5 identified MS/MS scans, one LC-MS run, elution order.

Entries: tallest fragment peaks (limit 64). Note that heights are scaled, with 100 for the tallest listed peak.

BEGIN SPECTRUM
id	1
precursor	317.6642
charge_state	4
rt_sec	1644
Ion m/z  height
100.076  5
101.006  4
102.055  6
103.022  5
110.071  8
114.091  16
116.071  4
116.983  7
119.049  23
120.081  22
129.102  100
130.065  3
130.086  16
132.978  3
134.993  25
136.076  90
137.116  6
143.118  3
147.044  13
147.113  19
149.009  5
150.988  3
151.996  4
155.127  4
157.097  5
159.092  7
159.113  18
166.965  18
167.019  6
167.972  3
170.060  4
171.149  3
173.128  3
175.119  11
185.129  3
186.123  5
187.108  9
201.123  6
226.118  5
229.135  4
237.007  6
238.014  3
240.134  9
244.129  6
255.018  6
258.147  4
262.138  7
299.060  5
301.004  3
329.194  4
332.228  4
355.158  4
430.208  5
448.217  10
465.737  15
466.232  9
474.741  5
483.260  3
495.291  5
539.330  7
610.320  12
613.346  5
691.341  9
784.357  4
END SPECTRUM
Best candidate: YGVEKDKWDK, almost certain
Marked peaks:
102.055	immonium E
129.102	y1-H2O
130.086	y1-NH3
136.076	immonium Y
147.113	y1
159.092	immonium W
244.129	y2-H2O
262.138	y2
430.208	y3-H2O
448.217	y3
465.737	y7-H2O^2+
466.232	y7-NH3^2+
474.741	y7^2+
691.341	y5

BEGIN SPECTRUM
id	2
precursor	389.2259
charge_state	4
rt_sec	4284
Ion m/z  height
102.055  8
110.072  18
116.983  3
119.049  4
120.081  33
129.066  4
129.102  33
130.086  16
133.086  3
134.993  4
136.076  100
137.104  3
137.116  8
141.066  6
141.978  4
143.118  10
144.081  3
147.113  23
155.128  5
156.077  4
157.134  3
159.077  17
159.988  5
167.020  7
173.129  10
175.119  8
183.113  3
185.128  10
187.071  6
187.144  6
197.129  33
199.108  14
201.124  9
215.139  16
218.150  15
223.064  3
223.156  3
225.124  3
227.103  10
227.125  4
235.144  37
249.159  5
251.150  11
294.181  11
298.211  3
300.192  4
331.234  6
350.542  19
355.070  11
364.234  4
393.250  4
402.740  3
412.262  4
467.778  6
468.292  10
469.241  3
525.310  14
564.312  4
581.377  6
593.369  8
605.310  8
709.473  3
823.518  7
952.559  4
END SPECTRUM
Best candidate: ELYVPENKLHLAK, almost certain
Marked peaks:
102.055	a1
110.072	immonium H
129.102	y1-H2O
130.086	y1-NH3
136.076	immonium Y
147.113	y1
157.134	int. LA-CO
185.128	int. LA
197.129	int. VP
199.108	int. PE-CO
201.124	y2-NH3
215.139	a2
218.150	y2
223.156	int. LH-CO
225.124	b2-H2O
227.103	int. PE
251.150	int. LH
331.234	y3
350.542	y9^3+
364.234	int. LHL
412.262	y7^2+
467.778	y8-H2O^2+
468.292	y4
469.241	int. PENK
525.310	y9^2+
581.377	y5
709.473	y6
823.518	y7
952.559	y8

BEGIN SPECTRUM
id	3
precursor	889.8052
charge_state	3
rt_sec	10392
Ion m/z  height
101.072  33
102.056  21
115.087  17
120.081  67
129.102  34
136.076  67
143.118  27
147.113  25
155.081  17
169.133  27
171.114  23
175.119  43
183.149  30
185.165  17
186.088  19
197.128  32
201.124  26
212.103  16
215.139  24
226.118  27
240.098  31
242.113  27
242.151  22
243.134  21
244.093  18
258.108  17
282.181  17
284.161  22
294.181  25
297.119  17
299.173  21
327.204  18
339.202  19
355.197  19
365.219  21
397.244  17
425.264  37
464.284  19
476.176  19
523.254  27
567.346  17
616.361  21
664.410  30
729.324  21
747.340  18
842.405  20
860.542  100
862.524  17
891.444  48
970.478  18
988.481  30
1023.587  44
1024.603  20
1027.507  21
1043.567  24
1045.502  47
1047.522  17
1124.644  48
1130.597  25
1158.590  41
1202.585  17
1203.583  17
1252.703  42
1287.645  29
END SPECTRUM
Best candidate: EDQRFALQGLEQGATYPVSLVAFK, almost certain
Marked peaks:
101.072	immonium Q
102.056	a1
120.081	immonium F
129.102	y1-H2O
136.076	immonium Y
147.113	y1
284.161	int. PVS
294.181	y2
299.173	int. LQG
365.219	y3
397.244	int. PVSL
464.284	y4
523.254	b9^2+
567.346	int. PVSLVA
664.410	y6
729.324	b6-H2O
747.340	b6
842.405	b7-H2O
970.478	b8-H2O
988.481	b8
1023.587	y9
1027.507	b9-H2O
1045.502	b9
1124.644	y10
1130.597	a10
1158.590	b10
1252.703	y12
1287.645	b11

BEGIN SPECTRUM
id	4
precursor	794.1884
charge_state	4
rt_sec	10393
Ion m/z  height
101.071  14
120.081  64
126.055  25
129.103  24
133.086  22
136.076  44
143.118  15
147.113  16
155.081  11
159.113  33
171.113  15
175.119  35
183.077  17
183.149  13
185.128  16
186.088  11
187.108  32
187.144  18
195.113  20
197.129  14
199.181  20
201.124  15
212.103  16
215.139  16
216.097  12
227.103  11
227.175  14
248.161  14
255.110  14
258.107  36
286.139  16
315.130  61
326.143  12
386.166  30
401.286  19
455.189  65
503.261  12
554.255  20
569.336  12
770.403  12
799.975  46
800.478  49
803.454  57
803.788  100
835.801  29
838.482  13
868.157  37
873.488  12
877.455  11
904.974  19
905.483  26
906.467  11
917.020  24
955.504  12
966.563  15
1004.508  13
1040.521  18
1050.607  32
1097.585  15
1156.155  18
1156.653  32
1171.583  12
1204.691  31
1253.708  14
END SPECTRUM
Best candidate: [Acetyl]-SAGGASVPPPPNPAVSFPPPRVTLPAGPDILR, highly likely
Marked peaks:
120.081	immonium F
143.118	int. AV-CO
155.081	int. GP
159.113	int. SV-CO
171.113	int. AV
175.119	y1
183.077	b2-H2O
186.088	int. AGG
187.108	int. SV
187.144	int. TL-CO
195.113	int. PP
197.129	int. VP
199.181	int. IL-CO
201.124	int. VT
212.103	int. PN
215.139	int. TL
216.097	int. GAS
227.175	int. IL
258.107	b3
315.130	b4
386.166	b5
401.286	y3
455.189	b6-H2O
503.261	int. PPPPN
554.255	b7-H2O
799.975	y15^2+
800.478	y15^2+ M+1
803.454	y23^3+
803.788	y23^3+ M+1
835.801	y24^3+
838.482	y8
868.157	y25^3+
917.020	y17^2+
966.563	y18^2+
1050.607	y20^2+
1156.155	y22^2+
1156.653	y22^2+ M+1
1171.583	b13
1204.691	y23^2+

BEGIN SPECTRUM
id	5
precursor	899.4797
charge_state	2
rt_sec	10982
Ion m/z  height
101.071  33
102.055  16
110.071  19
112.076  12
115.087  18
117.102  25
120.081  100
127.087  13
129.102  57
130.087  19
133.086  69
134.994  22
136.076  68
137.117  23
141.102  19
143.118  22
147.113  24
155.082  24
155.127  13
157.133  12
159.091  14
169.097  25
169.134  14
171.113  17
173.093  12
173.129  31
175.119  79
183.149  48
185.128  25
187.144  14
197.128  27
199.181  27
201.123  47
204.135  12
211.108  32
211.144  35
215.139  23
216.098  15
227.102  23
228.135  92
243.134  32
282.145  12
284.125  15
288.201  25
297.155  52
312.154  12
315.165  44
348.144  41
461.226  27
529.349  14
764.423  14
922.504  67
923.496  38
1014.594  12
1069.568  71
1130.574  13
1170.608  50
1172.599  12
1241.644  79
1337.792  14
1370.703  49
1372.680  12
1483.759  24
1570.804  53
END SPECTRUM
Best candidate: VQSLQ[Deamidated]ATFGTFESILR, almost certain
Marked peaks:
101.071	immonium Q
102.055	immonium E
120.081	immonium F
155.082	int. AT-H2O
173.093	int. AT
173.129	int. SL-CO
175.119	y1
201.123	int. SL
211.108	b2-NH3
215.139	int. LQ[Deamidated]-CO
216.098	int. QS
228.135	b2
243.134	int. LQ[Deamidated]
288.201	y2
297.155	b3-H2O
315.165	b3
764.423	y6
922.504	y8
1069.568	y9
1170.608	y10
1241.644	y11
1370.703	y12
1483.759	y13
1570.804	y14

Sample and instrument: The sample was sourced from Homo sapiens. Proteolysis: trypsin. Fragmented by HCD.